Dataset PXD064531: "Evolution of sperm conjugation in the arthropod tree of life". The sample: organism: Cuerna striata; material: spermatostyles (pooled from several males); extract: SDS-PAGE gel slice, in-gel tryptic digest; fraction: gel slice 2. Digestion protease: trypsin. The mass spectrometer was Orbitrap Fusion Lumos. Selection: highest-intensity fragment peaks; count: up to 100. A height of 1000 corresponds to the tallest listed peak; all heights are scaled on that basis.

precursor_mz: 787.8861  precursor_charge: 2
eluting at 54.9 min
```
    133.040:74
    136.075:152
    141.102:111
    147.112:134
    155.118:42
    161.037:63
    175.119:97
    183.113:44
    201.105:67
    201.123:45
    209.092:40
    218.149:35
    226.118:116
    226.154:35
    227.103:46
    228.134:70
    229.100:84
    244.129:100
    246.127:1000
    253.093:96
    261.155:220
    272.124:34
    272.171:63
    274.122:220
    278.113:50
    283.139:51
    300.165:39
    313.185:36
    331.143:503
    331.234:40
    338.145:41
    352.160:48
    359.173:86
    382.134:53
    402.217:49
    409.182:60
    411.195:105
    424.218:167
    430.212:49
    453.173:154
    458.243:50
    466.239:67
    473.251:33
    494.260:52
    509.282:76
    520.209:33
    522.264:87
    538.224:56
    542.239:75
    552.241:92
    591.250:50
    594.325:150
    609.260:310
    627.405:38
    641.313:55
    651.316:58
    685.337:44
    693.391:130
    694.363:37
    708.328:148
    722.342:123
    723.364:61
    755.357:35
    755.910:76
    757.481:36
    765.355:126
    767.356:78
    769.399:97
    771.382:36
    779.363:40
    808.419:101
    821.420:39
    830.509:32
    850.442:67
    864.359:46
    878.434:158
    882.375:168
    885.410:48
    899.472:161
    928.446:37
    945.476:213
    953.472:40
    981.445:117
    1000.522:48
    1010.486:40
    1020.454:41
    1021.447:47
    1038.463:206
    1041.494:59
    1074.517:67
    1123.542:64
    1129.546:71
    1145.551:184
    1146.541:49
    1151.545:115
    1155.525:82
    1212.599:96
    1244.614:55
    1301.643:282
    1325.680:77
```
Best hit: C[Carbamidomethyl]IGVAEHDVGIYNK (confidence 99%)
PTMs: carbamidomethylation on C1; Formula: C68H107N19O22S; Monoisotopic mass: 1573.7559 Da; Precursor error: +1.1 ppm; Bond coverage: 12 of 13; Source protein: Glutamate dehydrogenase (g.30546, A0A1B6F7Z4); Stretches of unproven order: C1-I2
Ions assigned:
ion	m/z
y1	147.112
y2	261.155
y3	424.218
y5	594.325
y6	693.391
y7	808.419
y8	945.476
y9	1074.517
y10	1145.551
y11	1244.614
y12	1301.643
b2	274.122
b3	331.143
b4	430.212
b7	767.356
b8	882.375
b9	981.445
b10	1038.463
b11	1151.545
y2-NH3	244.129
y8-NH3	928.446
b8-H2O	864.359
b10-H2O	1020.454
a2	246.127
a4	402.217
parent-NH3^2	779.363
int(GVA)	228.134
int(HD)	253.093
int(DVG)	272.124
int(YN)	278.113
int(AEH)	338.145
int(HDV)	352.160
int(EHD)	382.134
int(HDVG)	409.182
int(AEHD)	453.173
immonium Y	136.075